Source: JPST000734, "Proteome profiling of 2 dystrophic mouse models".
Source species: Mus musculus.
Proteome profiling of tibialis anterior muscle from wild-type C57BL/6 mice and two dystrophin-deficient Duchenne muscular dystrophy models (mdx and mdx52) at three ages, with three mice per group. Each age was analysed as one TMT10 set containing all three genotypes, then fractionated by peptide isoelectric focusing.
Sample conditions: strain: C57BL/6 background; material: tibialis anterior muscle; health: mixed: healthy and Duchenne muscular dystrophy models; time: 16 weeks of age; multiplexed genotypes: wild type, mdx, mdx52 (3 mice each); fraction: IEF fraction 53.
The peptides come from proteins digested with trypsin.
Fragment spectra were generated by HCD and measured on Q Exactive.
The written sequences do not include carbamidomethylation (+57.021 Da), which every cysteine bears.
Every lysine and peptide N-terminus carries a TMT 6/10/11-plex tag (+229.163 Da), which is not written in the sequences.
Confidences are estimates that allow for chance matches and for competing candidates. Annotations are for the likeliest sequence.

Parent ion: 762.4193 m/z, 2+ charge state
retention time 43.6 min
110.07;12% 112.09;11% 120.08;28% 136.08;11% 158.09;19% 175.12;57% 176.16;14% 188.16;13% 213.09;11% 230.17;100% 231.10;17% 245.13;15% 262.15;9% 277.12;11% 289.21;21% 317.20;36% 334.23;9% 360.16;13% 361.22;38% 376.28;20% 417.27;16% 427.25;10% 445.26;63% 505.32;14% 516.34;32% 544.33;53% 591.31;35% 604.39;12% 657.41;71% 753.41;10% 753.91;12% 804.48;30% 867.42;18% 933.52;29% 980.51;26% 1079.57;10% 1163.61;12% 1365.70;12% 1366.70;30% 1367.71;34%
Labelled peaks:
mz,ion
175.12,y1
262.15,y2
361.22,y3
591.31,y5
867.42,y7
980.51,y8
1079.57,y9
317.20,b1
445.26,b2
544.33,b3
657.41,b4
804.48,b5
933.52,b6
1163.61,b8
158.09,y1-NH3
245.13,y2-NH3
427.25,b2-H2O
289.21,a1
417.27,a2
516.34,a3
753.41,prec-H2O(2+)
213.09,int. ET-H2O
231.10,int. ET
277.12,int. FE
112.09,immonium R-NH3
120.08,immonium F
230.17,whole tag
753.91,prec-H2O(2+) isotope
Sequence: SQVLFETEVSR [99%]
Modified residues: only the fixed ones | Molecular formula: C64[13C]4H111N16[15N]O22 | Precursor mass error: +3.0 ppm | Matched intensity: 80% | Bond coverage: 9 of 10 | Source protein: Heat shock 70 kDa protein 13 (Hspa13, Q8BM72) | Measured neutral mass: 1522.824 Da | Order not shown by the fragments: T7-E8